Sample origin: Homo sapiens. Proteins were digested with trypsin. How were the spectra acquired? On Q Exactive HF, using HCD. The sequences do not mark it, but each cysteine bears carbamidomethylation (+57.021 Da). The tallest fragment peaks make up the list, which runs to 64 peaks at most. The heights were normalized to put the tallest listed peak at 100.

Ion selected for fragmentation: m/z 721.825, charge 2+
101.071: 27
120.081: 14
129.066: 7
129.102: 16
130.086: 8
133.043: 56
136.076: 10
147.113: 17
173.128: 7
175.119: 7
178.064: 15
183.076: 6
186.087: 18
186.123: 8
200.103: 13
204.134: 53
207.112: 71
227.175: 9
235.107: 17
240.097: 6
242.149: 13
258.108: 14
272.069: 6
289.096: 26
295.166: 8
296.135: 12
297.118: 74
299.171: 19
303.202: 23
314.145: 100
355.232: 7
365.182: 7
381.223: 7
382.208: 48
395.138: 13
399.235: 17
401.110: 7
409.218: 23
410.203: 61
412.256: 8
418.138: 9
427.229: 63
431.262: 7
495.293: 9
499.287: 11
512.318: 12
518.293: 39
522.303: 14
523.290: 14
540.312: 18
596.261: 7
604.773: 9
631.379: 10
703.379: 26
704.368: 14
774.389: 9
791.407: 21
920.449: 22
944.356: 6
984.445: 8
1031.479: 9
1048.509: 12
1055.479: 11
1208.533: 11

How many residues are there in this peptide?
12 residues.

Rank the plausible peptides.
1. SFCQECISQVGK	99%

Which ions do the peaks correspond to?
- 207.112: a2
- 133.043: imm. C(cam)
- 204.134: y2
- 518.293: y5
- 101.071: imm. Q
- 303.202: y3
- 920.449: y8
- 791.407: y7
- 235.107: b2
- 147.113: y1
- 129.102: y1-H2O
- 120.081: imm. F
- 395.138: b3
- 1048.509: y9
- 1208.533: y10
- 631.379: y6
- 418.138: internal-CQE
- 1031.479: y9-NH3
- 604.773: y10(2+)
- 186.123: y2-H2O
- 130.086: y1-NH3
- 596.261: y10-NH3(2+)
- 431.262: y4

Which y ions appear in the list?
y1, y2, y3, y4, y5, y6, y7, y8, y9 and y10.